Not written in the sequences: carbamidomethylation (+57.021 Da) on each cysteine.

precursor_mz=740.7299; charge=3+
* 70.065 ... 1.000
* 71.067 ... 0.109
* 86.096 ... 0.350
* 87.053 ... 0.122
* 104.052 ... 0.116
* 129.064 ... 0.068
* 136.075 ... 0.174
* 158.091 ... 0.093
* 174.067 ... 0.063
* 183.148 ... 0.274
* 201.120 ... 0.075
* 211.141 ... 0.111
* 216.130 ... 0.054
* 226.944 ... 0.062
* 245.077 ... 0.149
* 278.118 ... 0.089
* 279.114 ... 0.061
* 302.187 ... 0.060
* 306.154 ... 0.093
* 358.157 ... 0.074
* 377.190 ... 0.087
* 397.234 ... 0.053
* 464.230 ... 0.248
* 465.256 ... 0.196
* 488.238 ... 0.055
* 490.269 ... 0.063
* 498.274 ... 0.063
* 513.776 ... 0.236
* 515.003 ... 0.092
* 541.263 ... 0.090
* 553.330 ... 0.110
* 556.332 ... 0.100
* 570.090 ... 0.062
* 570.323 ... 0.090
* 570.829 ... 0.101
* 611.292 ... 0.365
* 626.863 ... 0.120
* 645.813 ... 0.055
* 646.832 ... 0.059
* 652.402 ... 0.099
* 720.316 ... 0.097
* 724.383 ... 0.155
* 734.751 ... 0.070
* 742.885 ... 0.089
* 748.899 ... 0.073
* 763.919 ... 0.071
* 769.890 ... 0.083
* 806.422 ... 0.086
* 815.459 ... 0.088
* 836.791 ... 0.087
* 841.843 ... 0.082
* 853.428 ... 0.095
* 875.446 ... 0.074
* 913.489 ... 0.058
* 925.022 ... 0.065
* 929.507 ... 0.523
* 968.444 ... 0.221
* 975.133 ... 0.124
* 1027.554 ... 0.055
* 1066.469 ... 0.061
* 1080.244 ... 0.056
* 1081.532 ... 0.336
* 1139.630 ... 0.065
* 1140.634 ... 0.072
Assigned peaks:
- y2+ +MR, 306.154
- y3+ +A, 377.190
- y4+ +S, 464.230
- y5+ +F, 611.292
- y6+ +L, 724.383
- y7+ +E, 853.428
- y8+ +D, 968.444
- y9+ +I, 1081.532
- y9++, 541.263
- b6+, 553.330
- b7+ +V, 652.402
- b8+ +Y, 815.459
- b9+ +N, 929.507
- b11+ +PI, 1139.630
- y1-NH3+, 158.091
- y15-NH3++, 875.446
- int(PI-CO), 183.148
- int(TV), 201.120
- int(PI), 211.141
- int(DE), 245.077
- int(IDE), 358.157
- immonium P, 70.065
- immonium L/I, 86.096
- immonium M, 104.052
- immonium Y, 136.075
- immonium P 13C, 71.067
- b11+ 13C, 1140.634
Candidate: VPTVGVVYNPIIDELFSAMR, probability 0.99
Theoretical neutral mass: 2219.1660 Da; Mass error: +0.8 ppm; Bonds covered: 12 of 19; Source protein: Inositol-1-monophosphatase (L484_004271, W9RJH3); Neutral mass: 2219.168 Da; Stretches of unproven order: V1-V6, P10-I11, M19-R20

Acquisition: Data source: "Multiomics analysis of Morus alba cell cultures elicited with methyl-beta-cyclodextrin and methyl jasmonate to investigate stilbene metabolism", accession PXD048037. Organism(s): Morus alba. Sample conditions: material: suspension culture cells; extract: total protein, phenol extraction, tryptic digest; time: 48 h. Enzyme used for proteolysis: trypsin. Spectra from 6550 iFunnel Q-TOF LC/MS, fragmentation method CID.